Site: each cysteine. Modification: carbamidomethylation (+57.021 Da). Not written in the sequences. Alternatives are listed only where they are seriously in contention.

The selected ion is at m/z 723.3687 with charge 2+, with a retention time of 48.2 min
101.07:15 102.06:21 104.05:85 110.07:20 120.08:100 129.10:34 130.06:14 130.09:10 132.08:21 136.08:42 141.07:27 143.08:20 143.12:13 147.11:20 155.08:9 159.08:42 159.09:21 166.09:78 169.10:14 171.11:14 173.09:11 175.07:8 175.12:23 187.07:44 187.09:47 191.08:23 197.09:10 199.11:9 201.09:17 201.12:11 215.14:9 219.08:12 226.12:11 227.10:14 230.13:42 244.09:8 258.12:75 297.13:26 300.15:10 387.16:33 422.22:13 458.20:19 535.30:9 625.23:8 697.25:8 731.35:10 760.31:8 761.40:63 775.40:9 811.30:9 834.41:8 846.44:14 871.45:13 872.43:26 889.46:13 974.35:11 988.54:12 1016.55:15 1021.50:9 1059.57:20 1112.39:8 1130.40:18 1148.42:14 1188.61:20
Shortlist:
1) AWEAVQPELSTSK (high)
Mods: none | Elemental formula: C64H100N16O22 | Theoretical neutral mass: 1444.7198 Da | Precursor error: +2.1 ppm | Intensity explained: 34% | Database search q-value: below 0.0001 | Organism: Phaeocystis antarctica | Neutral mass: 1444.723 Da
Explained peaks:
y1	147.11
y4	422.22
y5	535.30
y7	761.40
y8	889.46
y9	988.54
y10	1059.57
y11	1188.61
b2	258.12
b3	387.16
b4	458.20
y1-H2O	129.10
y1-NH3	130.09
y8-H2O	871.45
y8-NH3	872.43
a2	230.13
int(EAV)	300.15
immonium Q	101.07
immonium E	102.06
immonium W	159.09

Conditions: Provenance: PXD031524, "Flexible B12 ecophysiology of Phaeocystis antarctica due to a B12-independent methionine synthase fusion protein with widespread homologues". The sample analysed here came from Phaeocystis antarctica. Cleaved with trypsin. Measured on Q Exactive.